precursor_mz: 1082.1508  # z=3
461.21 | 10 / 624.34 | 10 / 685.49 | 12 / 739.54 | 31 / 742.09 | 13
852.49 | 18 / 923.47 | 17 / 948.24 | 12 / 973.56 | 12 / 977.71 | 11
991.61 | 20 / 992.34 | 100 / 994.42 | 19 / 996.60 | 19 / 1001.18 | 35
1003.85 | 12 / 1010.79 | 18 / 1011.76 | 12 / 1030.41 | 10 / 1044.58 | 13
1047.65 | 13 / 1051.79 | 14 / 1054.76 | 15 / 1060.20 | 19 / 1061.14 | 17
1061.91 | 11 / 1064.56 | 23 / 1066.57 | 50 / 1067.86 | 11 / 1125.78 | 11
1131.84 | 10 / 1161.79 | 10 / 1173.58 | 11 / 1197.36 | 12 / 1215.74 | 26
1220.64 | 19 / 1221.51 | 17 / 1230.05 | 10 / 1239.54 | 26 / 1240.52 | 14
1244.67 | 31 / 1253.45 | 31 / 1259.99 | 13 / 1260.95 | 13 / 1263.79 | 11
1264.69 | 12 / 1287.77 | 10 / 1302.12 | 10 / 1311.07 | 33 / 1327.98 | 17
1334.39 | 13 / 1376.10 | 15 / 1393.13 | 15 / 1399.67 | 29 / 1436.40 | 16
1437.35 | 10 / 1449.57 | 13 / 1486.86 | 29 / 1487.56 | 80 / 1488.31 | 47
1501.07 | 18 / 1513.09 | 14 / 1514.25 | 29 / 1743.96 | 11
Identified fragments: 1311.07 [b(23)++] | 1253.45 [b(22)++] | 739.54 [y(6)] | 1399.67 [y(12)] | 1239.54 [y(11)] | 1215.74 [b(10)] | 1060.20 [b(18)++] | 852.49 [y(7)] | 1010.79 [y(9)] | 1501.07 [b(13)] | 1240.52 [y(11) 13C] | 1449.57 [b(25)++] | 973.56 [b(8)] | 1011.76 [y(9) 13C] | 1743.96 [y(15)] | 1125.78 [y(10)] | 624.34 [y(5)] | 461.21 [y(4)]
Possible identities:
1. C[+57.0215]HQYDGLVELATIC[+57.0215]ALC[+57.0215]NDSALDYNEAK at M+1, 45%
2. C[+57.0215]HQ[+0.9840]YDGLVELATIC[+57.0215]ALC[+57.0215]NDSALDYNEAK, 30%
Either deamidation, or the instrument picked a heavier isotope.
Precursor neutral mass: 3243.431 Da (M+1 peak)

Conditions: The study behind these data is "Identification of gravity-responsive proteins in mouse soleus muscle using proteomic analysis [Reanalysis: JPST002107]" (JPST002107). Sample source (organism): Mus musculus. Cleaved with trypsin. Fragmentation: CID; instrument: LTQ Orbitrap Elite. Expect fragment mass errors of up to 0.5 m/z.